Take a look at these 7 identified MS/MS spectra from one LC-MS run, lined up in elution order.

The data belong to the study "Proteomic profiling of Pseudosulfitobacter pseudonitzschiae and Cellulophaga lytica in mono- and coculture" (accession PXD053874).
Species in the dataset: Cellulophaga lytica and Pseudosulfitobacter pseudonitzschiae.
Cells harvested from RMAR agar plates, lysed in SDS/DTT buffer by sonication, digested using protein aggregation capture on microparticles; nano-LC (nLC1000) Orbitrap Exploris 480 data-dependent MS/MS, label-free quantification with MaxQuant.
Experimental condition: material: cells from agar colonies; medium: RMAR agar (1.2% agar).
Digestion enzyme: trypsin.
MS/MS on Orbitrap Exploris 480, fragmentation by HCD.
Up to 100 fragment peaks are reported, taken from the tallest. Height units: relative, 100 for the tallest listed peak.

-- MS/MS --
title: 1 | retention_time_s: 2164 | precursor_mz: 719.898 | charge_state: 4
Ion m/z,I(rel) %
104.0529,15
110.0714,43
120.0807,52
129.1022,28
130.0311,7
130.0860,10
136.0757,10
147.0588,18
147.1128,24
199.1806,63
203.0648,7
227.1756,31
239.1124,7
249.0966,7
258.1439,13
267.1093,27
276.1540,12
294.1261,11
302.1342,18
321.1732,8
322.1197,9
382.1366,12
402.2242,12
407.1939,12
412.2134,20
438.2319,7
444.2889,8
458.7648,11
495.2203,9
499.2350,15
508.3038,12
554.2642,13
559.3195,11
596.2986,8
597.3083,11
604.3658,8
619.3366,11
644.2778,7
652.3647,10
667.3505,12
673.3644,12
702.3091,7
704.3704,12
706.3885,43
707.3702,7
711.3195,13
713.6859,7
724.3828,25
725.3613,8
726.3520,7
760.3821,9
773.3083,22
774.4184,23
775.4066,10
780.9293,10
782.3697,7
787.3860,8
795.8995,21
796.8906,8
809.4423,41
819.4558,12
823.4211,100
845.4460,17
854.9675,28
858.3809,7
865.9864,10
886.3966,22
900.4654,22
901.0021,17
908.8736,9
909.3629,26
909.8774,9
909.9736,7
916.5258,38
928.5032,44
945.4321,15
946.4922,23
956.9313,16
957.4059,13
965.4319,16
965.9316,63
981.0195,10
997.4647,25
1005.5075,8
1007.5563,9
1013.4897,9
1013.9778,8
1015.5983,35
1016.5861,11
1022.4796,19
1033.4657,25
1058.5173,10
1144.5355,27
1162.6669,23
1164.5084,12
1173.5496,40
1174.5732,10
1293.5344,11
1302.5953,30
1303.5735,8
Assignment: LIISGGHRQDIEQLGLSLTATNDVLGR - 90%
Taxon: Cellulophaga lytica; Residues the ladder does not order: I3-Q13, S17-L18, V24-R27
Marked peaks:
* 110.0714 = imm(H)
* 199.1806 = a2
* 227.1756 = b2
* 258.1439 = internal ISG
* 444.2889 = y4
* 559.3195 = y5
* 673.3644 = y6
* 706.3885 = y14-18(2+)
* 724.3828 = b13(2+)
* 774.4184 = y7
* 780.9293 = b14(2+)
* 809.4423 = b15(2+)
* 845.4460 = y8
* 865.9864 = b16(2+)
* 928.5032 = y9-18
* 946.4922 = y9
* 1007.5563 = b19-18(2+)

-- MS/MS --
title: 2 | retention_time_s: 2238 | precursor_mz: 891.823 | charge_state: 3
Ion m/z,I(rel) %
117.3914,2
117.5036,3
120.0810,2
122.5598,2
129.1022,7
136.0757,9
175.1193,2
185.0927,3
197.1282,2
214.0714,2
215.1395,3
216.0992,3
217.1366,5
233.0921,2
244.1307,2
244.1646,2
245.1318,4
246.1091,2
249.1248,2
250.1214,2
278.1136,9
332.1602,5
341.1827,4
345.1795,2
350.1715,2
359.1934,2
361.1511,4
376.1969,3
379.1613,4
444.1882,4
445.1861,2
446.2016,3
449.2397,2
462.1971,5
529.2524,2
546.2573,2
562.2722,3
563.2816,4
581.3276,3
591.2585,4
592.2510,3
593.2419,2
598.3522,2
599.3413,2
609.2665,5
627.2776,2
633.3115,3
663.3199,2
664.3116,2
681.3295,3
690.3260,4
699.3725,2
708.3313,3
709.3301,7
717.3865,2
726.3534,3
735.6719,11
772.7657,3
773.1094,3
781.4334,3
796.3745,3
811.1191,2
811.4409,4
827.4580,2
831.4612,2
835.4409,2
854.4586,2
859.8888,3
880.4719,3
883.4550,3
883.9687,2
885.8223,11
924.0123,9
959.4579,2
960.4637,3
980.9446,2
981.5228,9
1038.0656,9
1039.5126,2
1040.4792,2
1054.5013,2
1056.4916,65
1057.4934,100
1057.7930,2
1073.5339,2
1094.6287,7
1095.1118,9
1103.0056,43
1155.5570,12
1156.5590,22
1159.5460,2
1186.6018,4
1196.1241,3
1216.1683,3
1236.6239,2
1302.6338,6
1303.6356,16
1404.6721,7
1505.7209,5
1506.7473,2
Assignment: EIDKLIDWVKRPQVGALGMVYSR - 90%
Taxon: Cellulophaga lytica; Residues the ladder does not order: E1-I2, D3-L5, W8-V9, R11-S22
Marked peaks:
* 136.0757 = imm(Y)
* 175.1193 = y1
* 215.1395 = a2
* 581.3276 = b5-18
* 599.3413 = b5
* 717.3865 = y13(2+)
* 781.4334 = y14(2+)
* 811.1191 = y21(3+)
* 827.4580 = b7
* 885.8223 = precursor-18(3+)
* 924.0123 = y16(2+)
* 981.5228 = y17(2+)
* 1038.0656 = y18(2+)
* 1216.1683 = y21(2+)
Looks chimeric with: YNTTFVPYYAWSNR [z=2] - b2 278.1136, y3 376.1969, b3 379.1613, y4 562.2722, b5 627.2776, y5 633.3115, y6 796.3745, y8 1056.4916, y9 1155.5570, y10 1302.6338

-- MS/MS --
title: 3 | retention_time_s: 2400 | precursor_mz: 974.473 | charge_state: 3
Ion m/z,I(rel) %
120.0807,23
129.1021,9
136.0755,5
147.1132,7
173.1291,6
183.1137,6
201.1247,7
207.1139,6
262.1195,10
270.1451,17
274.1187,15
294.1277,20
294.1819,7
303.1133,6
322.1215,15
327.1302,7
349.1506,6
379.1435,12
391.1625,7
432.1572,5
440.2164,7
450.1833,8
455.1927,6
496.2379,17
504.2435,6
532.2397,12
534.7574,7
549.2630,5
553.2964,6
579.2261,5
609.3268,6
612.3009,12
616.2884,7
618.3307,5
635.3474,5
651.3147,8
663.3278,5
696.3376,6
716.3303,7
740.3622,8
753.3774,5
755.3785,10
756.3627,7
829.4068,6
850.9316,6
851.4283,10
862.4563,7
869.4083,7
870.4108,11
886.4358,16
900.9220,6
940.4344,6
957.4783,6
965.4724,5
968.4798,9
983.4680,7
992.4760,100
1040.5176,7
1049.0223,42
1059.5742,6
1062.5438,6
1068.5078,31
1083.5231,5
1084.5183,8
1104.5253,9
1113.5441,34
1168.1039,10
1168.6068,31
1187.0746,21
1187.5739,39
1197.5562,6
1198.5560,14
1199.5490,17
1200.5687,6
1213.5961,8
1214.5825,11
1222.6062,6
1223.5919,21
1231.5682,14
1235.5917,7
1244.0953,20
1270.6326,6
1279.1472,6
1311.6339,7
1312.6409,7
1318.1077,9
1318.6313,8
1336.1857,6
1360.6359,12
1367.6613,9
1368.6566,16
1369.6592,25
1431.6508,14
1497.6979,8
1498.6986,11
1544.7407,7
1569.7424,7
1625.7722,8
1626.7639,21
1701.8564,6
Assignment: LSSFNFELPDNLLAEYPSEHRDEAK - 99%
Taxon: Cellulophaga lytica; Residues the ladder does not order: L1-S2, S3-F4, P9-D10, P17-E19, R21-A24
Marked peaks:
* 120.0807 = imm(F)
* 129.1021 = y1-18
* 136.0755 = imm(Y)
* 147.1132 = y1
* 173.1291 = a2
* 183.1137 = b2-18
* 201.1247 = b2
* 262.1195 = internal FN
* 270.1451 = b3-18
* 327.1302 = internal PDN
* 349.1506 = internal SFN
* 391.1625 = internal NFE
* 440.2164 = internal LPDN
* 504.2435 = internal NFEL
* 532.2397 = b5-17
* 534.7574 = y9(2+)
* 549.2630 = b5
* 553.2964 = internal PDNLL
* 616.2884 = y10(2+)
* 618.3307 = y5
* 696.3376 = b6
* 716.3303 = y12(2+)
* 755.3785 = y6
* 829.4068 = y14(2+)
* 886.4358 = y15(2+)
* 968.4798 = precursor-18(3+)
* 983.4680 = y17-18(2+)
* 992.4760 = y17(2+)
* 1040.5176 = y18-17(2+)
* 1049.0223 = y18(2+)
* 1068.5078 = y9
* 1104.5253 = y19-18(2+)
* 1113.5441 = y19(2+)
* 1187.0746 = y20(2+)
* 1187.5739 = y20(2+) iso1
* 1231.5682 = y10
* 1235.5917 = y21-17(2+)
* 1244.0953 = y21(2+)
* 1360.6359 = y11
* 1431.6508 = y12
* 1544.7407 = y13

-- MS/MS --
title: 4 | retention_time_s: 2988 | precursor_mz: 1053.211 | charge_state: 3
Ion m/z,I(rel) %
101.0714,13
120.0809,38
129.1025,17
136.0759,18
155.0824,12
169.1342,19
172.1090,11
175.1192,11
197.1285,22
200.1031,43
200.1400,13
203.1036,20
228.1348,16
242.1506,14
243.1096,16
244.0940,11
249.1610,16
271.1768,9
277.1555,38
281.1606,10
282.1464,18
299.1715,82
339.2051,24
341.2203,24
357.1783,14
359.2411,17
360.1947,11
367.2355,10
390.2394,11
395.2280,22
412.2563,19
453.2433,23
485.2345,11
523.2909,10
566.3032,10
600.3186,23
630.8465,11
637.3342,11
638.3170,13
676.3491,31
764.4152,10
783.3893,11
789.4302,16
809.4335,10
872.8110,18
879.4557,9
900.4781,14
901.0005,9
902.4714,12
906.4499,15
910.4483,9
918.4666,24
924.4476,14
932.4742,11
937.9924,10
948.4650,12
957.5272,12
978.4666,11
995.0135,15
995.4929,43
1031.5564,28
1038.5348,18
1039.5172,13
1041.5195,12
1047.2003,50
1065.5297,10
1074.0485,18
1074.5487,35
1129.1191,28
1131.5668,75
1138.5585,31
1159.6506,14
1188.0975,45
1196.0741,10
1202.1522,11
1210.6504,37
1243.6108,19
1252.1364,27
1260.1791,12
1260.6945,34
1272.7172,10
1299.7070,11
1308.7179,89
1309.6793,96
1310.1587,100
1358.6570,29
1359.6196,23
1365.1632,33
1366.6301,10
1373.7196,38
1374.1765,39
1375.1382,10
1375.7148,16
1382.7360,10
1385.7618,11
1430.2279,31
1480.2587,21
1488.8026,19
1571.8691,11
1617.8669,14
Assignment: QAVLQDQIDASNAWELDTKLEIAMDALR - 90%
Taxon: Cellulophaga lytica; Residues the ladder does not order: Q1-A2, Q5-D6, A23-D25, A26-L27
Marked peaks:
* 101.0714 = a1
* 172.1090 = a2
* 175.1192 = y1
* 200.1031 = b2
* 242.1506 = internal LQ
* 244.0940 = internal QD
* 271.1768 = a3
* 281.1606 = b3-18
* 282.1464 = b3-17
* 299.1715 = b3
* 341.2203 = internal VLQ
* 357.1783 = internal LQD
* 359.2411 = y3
* 395.2280 = b4-17
* 412.2563 = b4
* 485.2345 = internal LQDQ
* 523.2909 = b5-17
* 630.8465 = y11(2+)
* 637.3342 = b6-18
* 638.3170 = b6-17
* 676.3491 = y6
* 783.3893 = b7
* 789.4302 = y7
* 809.4335 = y14(2+)
* 879.4557 = b8-17
* 900.4781 = y8-18
* 902.4714 = y15(2+)
* 918.4666 = y8
* 937.9924 = y16(2+)
* 995.0135 = y17(2+)
* 1031.5564 = y9
* 1038.5348 = y18(2+)
* 1047.2003 = precursor-18(3+)
* 1065.5297 = b10-17
* 1074.0485 = y19(2+)
* 1074.5487 = y19(2+) iso1
* 1131.5668 = y20(2+)
* 1159.6506 = y10
* 1188.0975 = y21(2+)
* 1243.6108 = y22-17(2+)
* 1252.1364 = y22(2+)
* 1260.6945 = y11
* 1365.1632 = y24-17(2+)
* 1375.7148 = y12
* 1430.2279 = y25(2+)
* 1488.8026 = y13
* 1617.8669 = y14

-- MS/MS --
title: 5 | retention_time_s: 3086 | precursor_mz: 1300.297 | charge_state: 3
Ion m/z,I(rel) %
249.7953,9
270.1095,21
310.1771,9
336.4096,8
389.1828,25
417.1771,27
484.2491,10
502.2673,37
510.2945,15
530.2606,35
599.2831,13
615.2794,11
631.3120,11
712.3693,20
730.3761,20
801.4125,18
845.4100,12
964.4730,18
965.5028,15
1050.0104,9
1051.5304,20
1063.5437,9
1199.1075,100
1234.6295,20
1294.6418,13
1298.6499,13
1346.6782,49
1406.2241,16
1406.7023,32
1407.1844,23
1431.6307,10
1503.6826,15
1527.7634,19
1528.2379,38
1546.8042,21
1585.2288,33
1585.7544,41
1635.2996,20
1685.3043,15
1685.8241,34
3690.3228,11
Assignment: GPDFITVDGGEGGTGAAPPSFADHVSLPWVYGFSSLYK - 90%
Taxon: Cellulophaga lytica; Residues the ladder does not order: G1-D3, G9-T14, G15-A16, P18-V25, S26-L27, P28-W29, G32-S34, S35-L36, Y37-K38
Marked peaks:
* 270.1095 = b3
* 310.1771 = y2
* 389.1828 = a4
* 417.1771 = b4
* 502.2673 = a5
* 510.2945 = y4
* 530.2606 = b5
* 615.2794 = internal PPSFAD
* 631.3120 = b6
* 712.3693 = b7-18
* 730.3761 = b7
* 801.4125 = y7
* 845.4100 = b8
* 964.4730 = y8
* 1050.0104 = y18-17(2+)
* 1063.5437 = y9
* 1199.1075 = y21(2+)
* 1234.6295 = y22(2+)
* 1294.6418 = precursor-17(3+)
* 1298.6499 = y24(2+)
* 1346.6782 = y11
* 1431.6307 = b16
* 1527.7634 = y30(2+)
* 1546.8042 = y13
* 1585.2288 = y31(2+)
* 1685.3043 = y33(2+)

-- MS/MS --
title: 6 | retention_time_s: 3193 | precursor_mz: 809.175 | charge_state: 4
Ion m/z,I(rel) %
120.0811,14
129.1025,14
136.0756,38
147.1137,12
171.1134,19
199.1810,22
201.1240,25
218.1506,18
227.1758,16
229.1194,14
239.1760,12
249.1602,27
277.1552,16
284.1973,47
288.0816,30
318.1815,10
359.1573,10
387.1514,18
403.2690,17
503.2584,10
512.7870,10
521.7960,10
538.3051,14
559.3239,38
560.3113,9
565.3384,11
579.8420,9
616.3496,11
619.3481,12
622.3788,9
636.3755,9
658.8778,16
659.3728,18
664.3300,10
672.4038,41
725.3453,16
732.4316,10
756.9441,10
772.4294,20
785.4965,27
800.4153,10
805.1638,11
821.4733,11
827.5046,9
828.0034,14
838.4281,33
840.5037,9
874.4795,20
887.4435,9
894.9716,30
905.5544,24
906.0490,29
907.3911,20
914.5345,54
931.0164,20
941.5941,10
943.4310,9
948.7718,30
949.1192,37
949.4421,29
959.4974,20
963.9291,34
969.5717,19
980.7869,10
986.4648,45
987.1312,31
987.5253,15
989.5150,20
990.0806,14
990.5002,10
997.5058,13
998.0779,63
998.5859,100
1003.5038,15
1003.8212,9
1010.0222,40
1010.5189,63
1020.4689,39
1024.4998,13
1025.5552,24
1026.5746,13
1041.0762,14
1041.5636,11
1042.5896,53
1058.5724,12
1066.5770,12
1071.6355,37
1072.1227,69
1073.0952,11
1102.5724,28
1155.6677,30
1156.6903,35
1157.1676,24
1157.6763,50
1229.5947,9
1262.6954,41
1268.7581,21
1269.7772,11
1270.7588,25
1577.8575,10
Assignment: LLESDKTSDILTELDEDVRESILGNLSTK - 90%
Taxon: Cellulophaga lytica; Residues the ladder does not order: E3-I10, D15-D17, V18-I22, G24-T28
Marked peaks:
* 129.1025 = y1-18
* 147.1137 = y1
* 199.1810 = a2
* 227.1758 = b2
* 619.3481 = y6
* 658.8778 = y12(2+)
* 732.4316 = y7
* 827.5046 = y8-18
* 838.4281 = y15(2+)
* 894.9716 = y16(2+)
* 914.5345 = y9-18
* 959.4974 = y17(2+)
* 1010.0222 = y18(2+)
* 1010.5189 = y18(2+) iso1
* 1066.5770 = y19(2+)
* 1102.5724 = b10
Looks chimeric with: IGLFGGAGVGKTVLIQELINNIAK [z=3] - b2 171.1134, y2 218.1506, b3 284.1973, y5 559.3239, b7 616.3496, y6 672.4038, y7 785.4965, y9 1042.5896, b13 1157.6763, y11 1268.7581, b14 1270.7588

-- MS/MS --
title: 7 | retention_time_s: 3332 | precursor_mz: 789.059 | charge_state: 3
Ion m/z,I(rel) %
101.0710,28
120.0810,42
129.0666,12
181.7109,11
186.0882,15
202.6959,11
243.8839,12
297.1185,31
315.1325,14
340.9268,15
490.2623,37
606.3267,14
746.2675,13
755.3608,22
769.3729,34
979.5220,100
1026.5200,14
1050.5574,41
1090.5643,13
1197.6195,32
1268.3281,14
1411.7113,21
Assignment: EGQPNSVLEDVFAPLYFFHR - 90%
Taxon: Cellulophaga lytica; Residues the ladder does not order: E1-Q3, P4-E9, D10-V11, P14-L15, F17-R20
Marked peaks:
* 101.0710 = imm(Q)
* 120.0810 = imm(F)
* 186.0882 = internal GQ
* 297.1185 = b3-18
* 315.1325 = b3
* 490.2623 = y7(2+)
* 606.3267 = y4
* 769.3729 = y5
* 979.5220 = y7
* 1050.5574 = y8
* 1197.6195 = y9
* 1411.7113 = y11